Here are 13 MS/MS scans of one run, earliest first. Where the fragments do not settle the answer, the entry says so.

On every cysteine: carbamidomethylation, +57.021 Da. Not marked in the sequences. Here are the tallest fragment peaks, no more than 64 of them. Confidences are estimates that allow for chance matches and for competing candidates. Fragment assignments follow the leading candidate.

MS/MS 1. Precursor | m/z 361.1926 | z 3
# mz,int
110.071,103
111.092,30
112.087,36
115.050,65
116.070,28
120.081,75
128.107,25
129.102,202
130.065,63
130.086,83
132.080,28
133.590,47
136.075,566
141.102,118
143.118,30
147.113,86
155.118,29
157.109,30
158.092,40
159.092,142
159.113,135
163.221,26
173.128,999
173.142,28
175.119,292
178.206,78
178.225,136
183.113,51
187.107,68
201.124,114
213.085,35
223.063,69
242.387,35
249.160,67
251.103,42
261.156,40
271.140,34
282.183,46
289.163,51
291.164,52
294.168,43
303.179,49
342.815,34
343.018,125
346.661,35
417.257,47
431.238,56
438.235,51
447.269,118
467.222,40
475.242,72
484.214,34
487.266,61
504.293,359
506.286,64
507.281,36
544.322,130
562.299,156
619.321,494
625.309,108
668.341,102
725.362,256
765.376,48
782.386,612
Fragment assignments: 175.119 is y1 +R; 417.257 is y2 +K[GG]; 504.293 is y3 +S; 619.321 is y4 +D; 782.386 is y5 +Y; 187.107 is b2 +VS; 157.109 is y1-H2O; 158.092 is y1-NH3; 487.266 is y3-NH3; 282.183 is b3-H2O; 159.113 is a2; 112.087 is immonium R-NH3; 136.075 is immonium Y
Call: VSIYDSK[GG]R
Estimated probability: 99%
Monoisotopic mass: 1080.5564 Da
From protein: Double-stranded RNA-specific adenosine deaminase (ADAR, P55265)

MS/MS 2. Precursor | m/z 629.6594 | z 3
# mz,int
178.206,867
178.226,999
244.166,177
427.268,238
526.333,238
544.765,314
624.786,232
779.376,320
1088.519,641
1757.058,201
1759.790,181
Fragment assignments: 1088.519 is y9; 544.765 is y9(2+); 624.786 is y10(2+) +C; 427.268 is b3 +K[GG]AI; 526.333 is b4 +V
Call: K[GG]AIVICPTDEDLKDR
Estimated probability: 90%
Monoisotopic mass: 1885.9568 Da
From protein: Heterogeneous nuclear ribonucleoprotein U-like protein 1 (HNRNPUL1, Q9BUJ2)

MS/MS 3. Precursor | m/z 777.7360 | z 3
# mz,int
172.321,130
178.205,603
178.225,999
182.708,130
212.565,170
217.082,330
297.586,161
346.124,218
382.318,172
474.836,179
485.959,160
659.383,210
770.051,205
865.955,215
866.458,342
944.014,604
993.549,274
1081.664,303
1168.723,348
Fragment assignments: 865.955 is y13(2+); 944.014 is y15(2+) +GV; 993.549 is y16(2+) +V; 217.082 is b2 +SE; 346.124 is b3 +E; 866.458 is y13(2+) 13C
Call: SEEVGVQVFTK[GG]RPLDEQQK
Estimated probability: 55%
Not ruled out: SEEVGVQVFTKRPLDEQQK[GG] (confidence 5%); anything else (confidence 40%)

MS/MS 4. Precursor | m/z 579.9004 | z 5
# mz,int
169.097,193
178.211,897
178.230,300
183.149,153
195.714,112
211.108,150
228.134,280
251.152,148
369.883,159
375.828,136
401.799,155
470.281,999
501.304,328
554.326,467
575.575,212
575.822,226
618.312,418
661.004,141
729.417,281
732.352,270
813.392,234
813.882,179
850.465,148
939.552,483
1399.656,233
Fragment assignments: 501.304 is y4; 251.152 is y4(2+); 729.417 is y6 +EV; 939.552 is y8 +PL; 470.281 is y8(2+); 554.326 is y10(2+) +PA; 369.883 is y10(3+); 228.134 is b2 +VQ; 813.392 is b13(2+); 211.108 is b2-NH3; 169.097 is int PA
Call: VQYK[GG]SNCKPSTFAYPAPLEVPKEK
Estimated probability: 50%
Not ruled out: VQYKSNCK[GG]PSTFAYPAPLEVPKEK (confidence 40%)
From protein: 26S proteasome non-ATPase regulatory subunit 1 (PSMD1, Q99460)

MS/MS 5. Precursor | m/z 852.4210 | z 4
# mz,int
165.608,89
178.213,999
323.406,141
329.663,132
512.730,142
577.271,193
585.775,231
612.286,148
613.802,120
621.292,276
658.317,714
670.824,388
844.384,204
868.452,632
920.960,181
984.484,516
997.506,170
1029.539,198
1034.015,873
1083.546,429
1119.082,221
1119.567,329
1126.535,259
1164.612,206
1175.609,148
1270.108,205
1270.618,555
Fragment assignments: 658.317 is y5; 329.663 is y5(2+); 868.452 is y7 +PL; 997.506 is y8 +E; 1126.535 is y9 +E; 984.484 is y16(2+); 1034.015 is y17(2+) +V; 1083.546 is y18(2+) +V; 1119.082 is y19(2+) +A; 844.384 is b7; 585.775 is b10(2+) +PTQ; 621.292 is b11(2+) +A; 670.824 is b12(2+) +V; 1270.108 is b22(2+); 512.730 is b9-H2O(2+); 577.271 is b10-NH3(2+); 612.286 is b11-H2O(2+); 1270.618 is b22(2+) 13C
Call: DGGDKK[GG]EPTQAVVEEQVLDKEEPLPEEQR
Estimated probability: 55%
Not ruled out: DGGDK[GG]KEPTQAVVEEQVLDKEEPLPEEQR (confidence 35%)
From protein: Band 4.1-like protein 2 (EPB41L2, O43491)

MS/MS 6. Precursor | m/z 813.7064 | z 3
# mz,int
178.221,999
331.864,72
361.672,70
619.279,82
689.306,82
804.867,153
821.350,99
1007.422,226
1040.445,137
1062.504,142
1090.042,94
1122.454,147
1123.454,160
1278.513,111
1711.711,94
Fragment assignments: 821.350 is y7; 1007.422 is y9 +GE; 1122.454 is y10 +D; 1278.513 is y12 +GV; 689.306 is y13(2+) +V; 1062.504 is b8; 1123.454 is y10 13C
Call: NK[GG]CEFLVGVGVDGEDNTVGCR
Estimated probability: 90%
Monoisotopic mass: 2438.0955 Da
From protein: tRNA (uracil-5-)-methyltransferase homolog A (TRMT2A, Q8IZ69)

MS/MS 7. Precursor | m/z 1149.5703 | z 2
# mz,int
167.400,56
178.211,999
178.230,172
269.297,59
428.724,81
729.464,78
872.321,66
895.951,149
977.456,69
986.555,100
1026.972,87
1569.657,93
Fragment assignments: 729.464 is y6; 986.555 is y9 +AAD; 895.951 is y15(2+); 1569.657 is b14; 977.456 is b17(2+) +K[GG]AA; 1026.972 is b18(2+) +V
Call: GFGFVYFQNHDAADK[GG]AAVVK
Estimated probability: 85%
Not ruled out: anything else (confidence 15%)
Monoisotopic mass: 2297.1229 Da
From protein: Heterogeneous nuclear ribonucleoprotein A0 (HNRNPA0, Q13151)

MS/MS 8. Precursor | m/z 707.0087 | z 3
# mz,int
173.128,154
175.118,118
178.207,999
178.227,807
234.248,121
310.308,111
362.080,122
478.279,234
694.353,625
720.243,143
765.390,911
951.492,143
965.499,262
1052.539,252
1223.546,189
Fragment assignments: 175.118 is y1 +R; 478.279 is y4 +FGV; 694.353 is y6 +SE; 765.390 is y7 +A; 965.499 is y9 +SI; 1052.539 is y10 +S; 1223.546 is b11-H2O
Call: VGK[GG]MDATSYSSIASEFGVR
Estimated probability: 90%
Monoisotopic mass: 2118.0052 Da
From protein: Protein disulfide-isomerase TMX3 (TMX3, Q96JJ7)

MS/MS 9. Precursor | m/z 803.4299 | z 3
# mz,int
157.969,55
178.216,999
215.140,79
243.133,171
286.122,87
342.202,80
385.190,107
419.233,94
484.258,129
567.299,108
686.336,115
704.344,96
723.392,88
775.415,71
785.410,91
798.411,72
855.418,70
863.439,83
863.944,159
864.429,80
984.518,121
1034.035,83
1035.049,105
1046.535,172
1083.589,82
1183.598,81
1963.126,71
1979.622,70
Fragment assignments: 1046.535 is y9; 1183.598 is y10 +H; 863.439 is y15(2+); 984.518 is y16(2+) +K[GG]; 1034.035 is y17(2+) +V; 1083.589 is y18(2+) +V; 243.133 is b2 +LE; 342.202 is b3 +V; 704.344 is y6-H2O; 215.140 is a2; 863.944 is y15(2+) 13C
Call: LEVVK[GG]MLLNAHPNLLSCNTK
Estimated probability: 90%
Monoisotopic mass: 2407.2716 Da
From protein: Ankyrin repeat and SAM domain-containing protein 1A (ANKS1A, Q92625)

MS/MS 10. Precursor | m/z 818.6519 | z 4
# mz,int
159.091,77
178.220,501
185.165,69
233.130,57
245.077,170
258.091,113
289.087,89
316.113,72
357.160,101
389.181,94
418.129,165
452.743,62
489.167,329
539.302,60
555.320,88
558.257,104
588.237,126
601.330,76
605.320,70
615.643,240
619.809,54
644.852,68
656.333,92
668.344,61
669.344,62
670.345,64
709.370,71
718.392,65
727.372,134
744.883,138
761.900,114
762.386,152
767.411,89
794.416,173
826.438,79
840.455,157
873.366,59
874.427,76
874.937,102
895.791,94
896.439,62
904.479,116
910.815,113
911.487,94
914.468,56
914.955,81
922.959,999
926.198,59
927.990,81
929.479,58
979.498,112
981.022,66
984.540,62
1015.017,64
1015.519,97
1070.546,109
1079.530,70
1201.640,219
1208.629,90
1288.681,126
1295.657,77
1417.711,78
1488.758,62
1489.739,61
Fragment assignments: 539.302 is y4; 668.344 is y5 +E; 767.411 is y6 +V; 904.479 is y7 +H; 452.743 is y7(2+); 1201.640 is y10 +PTV; 601.330 is y10(2+); 1288.681 is y11 +S; 644.852 is y11(2+); 1417.711 is y12 +E; 709.370 is y12(2+); 1488.758 is y13 +A; 744.883 is y13(2+); 794.416 is y14(2+) +V; 874.427 is y15(2+) +C; 922.959 is y16(2+) +P; 615.643 is y16(3+); 979.498 is y17(2+) +L; 1015.017 is y18(2+) +A; 289.087 is b2 +[Acetyl]-MD; 418.129 is b3 +E; 489.167 is b4 +A; 588.237 is b5 +V; 873.366 is b8 +GDL; 558.257 is b9(2+) +K[GG]; 1070.546 is y19-NH3(2+); 245.077 is int DE; 258.091 is int PC; 316.113 is int DEA; 357.160 is int PCV; 1015.519 is y18(2+) 13C
Call: [Acetyl]-MDEAVGDLK[GG]QALPCVAESPTVHVEVHQR
Estimated probability: 99%
Monoisotopic mass: 3270.5761 Da
From protein: Pachytene checkpoint protein 2 homolog (TRIP13, Q15645)

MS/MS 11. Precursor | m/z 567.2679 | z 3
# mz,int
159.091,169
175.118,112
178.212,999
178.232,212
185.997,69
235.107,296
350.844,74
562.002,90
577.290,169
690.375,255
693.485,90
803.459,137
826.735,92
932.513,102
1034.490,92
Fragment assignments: 175.118 is y1 +R; 577.290 is y3 +CK[GG]; 690.375 is y4 +I; 803.459 is y5 +I; 235.107 is a2; 159.091 is immonium W
Call: DFWDGFEIICK[GG]R
Estimated probability: 90%
Monoisotopic mass: 1698.7824 Da
From protein: Lysine-specific demethylase 3B (KDM3B, Q7LBC6)

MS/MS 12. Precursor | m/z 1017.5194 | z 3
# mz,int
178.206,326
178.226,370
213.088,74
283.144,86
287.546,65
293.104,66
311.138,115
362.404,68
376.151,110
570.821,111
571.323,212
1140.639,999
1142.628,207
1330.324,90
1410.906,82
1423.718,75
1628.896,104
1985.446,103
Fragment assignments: 1140.639 is y10; 570.821 is y10(2+); 1628.896 is y14; 311.138 is b2 +YF; 283.144 is a2; 213.088 is int PD; 376.151 is int PDY
Call: YFLDNLDK[GG]LGEPDYIPSQQDILLAR
Estimated probability: 60%
Not ruled out: anything else (confidence 40%)

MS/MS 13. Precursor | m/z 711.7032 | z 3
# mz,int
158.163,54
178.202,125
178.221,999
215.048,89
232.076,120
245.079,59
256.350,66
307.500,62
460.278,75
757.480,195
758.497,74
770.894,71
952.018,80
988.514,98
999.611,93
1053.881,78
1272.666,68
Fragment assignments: 460.278 is y4; 757.480 is y7 +ALL; 999.611 is y8 +K[GG]; 232.076 is b2 +AC
Call: ACDESVLMDLK[GG]ALLLEAK
Estimated probability: 60%
Not ruled out: anything else (confidence 40%)

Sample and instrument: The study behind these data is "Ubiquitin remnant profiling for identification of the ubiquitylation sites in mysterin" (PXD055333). Biological source: Homo sapiens. HEK293T lysates trypsin-digested; K-ε-GG ubiquitin remnant peptides enriched (PTMScan kit); EASY-nLC 1200 C18 120-min gradient; Orbitrap Fusion Lumos DDA, HCD 30%. Sample conditions: strain: HEK293T; material: cells; genotype: mysterin RING finger mutant (H4014N) overexpression; extract: K-ε-GG ubiquitin remnant peptide enrichment. The proteins were cleaved with trypsin. Precursors were fragmented using HCD; instrument: Orbitrap Fusion Lumos.